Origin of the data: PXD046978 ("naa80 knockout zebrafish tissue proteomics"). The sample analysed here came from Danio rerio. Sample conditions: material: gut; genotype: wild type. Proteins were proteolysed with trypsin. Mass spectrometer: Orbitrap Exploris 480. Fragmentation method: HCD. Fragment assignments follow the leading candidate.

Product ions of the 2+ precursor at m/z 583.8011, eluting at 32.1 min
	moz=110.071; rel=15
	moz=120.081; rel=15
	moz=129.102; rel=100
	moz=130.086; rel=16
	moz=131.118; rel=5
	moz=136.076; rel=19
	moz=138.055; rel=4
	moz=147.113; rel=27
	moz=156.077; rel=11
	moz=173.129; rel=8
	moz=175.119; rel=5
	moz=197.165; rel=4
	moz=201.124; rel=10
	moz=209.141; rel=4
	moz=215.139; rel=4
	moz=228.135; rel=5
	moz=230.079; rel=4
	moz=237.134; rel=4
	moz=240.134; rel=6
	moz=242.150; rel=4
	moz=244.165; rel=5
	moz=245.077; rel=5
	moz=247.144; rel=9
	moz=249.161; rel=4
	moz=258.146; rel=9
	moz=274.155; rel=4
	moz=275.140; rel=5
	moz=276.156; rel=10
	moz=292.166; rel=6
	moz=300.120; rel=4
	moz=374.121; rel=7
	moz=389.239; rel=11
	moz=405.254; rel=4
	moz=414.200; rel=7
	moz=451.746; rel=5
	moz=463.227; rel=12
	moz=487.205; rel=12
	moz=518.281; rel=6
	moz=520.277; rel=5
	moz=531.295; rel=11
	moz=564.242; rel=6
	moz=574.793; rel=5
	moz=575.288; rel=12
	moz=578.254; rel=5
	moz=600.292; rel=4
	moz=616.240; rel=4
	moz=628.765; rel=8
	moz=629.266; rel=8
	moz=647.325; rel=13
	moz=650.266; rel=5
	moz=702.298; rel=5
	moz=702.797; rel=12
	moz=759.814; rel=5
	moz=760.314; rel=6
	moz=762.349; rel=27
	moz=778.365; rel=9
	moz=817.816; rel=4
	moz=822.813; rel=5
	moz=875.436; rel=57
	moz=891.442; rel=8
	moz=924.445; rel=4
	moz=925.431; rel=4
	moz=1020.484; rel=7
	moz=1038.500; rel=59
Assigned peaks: y1+ 147.11, y2+ 276.16, y3+ 389.24, y4+ 518.28, y5+ 647.33, y6+ 762.35, y7+ 875.44, y8+ 1038.50, b2+ 292.17, b3+ 405.25, b4+ 520.28, b6+ 778.37, b7+ 891.44, b8+ 1020.48, y1-H2O+ 129.10, y1-NH3+ 130.09, y2-H2O+ 258.15, b2-H2O+ 274.16, b2-NH3+ 275.14, precursor-H2O++ 574.79, precursor-NH3++ 575.29, DE internal 245.08, DEE internal 374.12, IDEE internal 487.21, Y immonium 136.08
Interpretation: KYIDEELEK, 0.99
Error: +0.8 ppm
Protein match: Kynureninase (kynu, A0A0R4IQY2)
Position in protein: 77-85
Species: Danio rerio